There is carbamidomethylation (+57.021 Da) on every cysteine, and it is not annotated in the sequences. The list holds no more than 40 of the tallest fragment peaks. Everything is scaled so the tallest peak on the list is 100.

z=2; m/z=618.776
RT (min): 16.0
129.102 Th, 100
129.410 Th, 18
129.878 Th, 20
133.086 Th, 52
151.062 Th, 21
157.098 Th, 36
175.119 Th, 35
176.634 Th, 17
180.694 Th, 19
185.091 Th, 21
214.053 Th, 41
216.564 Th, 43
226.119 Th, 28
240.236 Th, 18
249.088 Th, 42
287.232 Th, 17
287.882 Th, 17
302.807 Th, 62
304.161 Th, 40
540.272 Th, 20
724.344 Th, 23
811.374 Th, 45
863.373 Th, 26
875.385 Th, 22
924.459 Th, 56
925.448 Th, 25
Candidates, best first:
* TM[Oxidation]LSTM[Oxidation]NHGGR (confidence 90%)
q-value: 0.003; Protein: L-threonine 3-dehydrogenase (tdh, B4F134); Residues: 248-258; Measured neutral mass: 1235.537 Da
Peak identities: {"924.459": "y9-CH4SO", "249.088": "b2", "175.119": "y1", "724.344": "y7-CH4SO", "875.385": "y8", "185.091": "b2-CH4SO", "540.272": "y5"}

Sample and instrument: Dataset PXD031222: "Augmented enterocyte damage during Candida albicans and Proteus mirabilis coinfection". The study covers Candida albicans and Proteus mirabilis HI4320. Recorded for this sample: strain: HI4320; medium: KBM cell culture medium; treatment: none (unconditioned medium); time: 5 h. The protease used was trypsin. Spectra from Q Exactive HF.